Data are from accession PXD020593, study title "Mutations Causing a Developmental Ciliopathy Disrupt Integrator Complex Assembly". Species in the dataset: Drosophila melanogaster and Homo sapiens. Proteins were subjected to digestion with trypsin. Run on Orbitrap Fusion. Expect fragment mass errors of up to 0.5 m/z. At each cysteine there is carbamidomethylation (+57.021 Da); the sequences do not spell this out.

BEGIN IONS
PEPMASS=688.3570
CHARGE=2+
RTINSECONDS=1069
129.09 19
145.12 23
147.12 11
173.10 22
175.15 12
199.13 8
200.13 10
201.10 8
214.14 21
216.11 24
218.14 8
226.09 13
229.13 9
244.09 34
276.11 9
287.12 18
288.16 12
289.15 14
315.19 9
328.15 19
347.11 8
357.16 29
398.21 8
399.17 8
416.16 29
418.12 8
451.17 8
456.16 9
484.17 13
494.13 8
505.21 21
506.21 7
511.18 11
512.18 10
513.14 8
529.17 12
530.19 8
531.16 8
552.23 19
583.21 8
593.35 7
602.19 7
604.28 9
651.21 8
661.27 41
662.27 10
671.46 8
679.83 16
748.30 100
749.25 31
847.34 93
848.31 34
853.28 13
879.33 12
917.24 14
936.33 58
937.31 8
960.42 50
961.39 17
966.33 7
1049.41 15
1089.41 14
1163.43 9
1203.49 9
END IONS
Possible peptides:
- TANELVSGVSEAAK 99%
Formula: C57H98N16O23; Matched intensity: 57%; Cleavages seen: 12 of 13; Residues whose order the peaks leave open: T1-A2
Interpreted peaks:
129.09 y1-18
145.12 a2
147.12 y1
173.10 b2
200.13 y2-18
218.14 y2
287.12 b3
289.15 y3
398.21 b4-18
416.16 b4
418.12 y4
505.21 y5
506.21 y5 iso1
511.18 b5-18
529.17 b5
593.35 y12-18^2+
602.19 y12^2+
604.28 y6
661.27 y7
662.27 y7 iso1
748.30 y8
749.25 y8 iso1
847.34 y9
848.31 y9 iso1
960.42 y10
961.39 y10 iso1
1089.41 y11
1203.49 y12